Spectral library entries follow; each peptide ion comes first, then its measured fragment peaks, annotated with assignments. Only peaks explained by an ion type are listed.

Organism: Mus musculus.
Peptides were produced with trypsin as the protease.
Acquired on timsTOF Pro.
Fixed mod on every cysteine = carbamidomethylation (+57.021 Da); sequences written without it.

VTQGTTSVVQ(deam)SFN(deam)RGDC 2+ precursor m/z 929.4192
386.210/23 b4
560.302/18 a6
588.292/27 b6
657.316/22 b7-H2O
675.333/14 b7
774.395/21 b8
829.375/27 y15^2
856.318/61 y7
873.466/21 b9
985.374/61 y8
1084.444/100 y9
1183.522/20 y10
1270.527/14 y11
1371.575/14 y12
1639.675/35 y15-H2O
Confidence: fairly high, 95%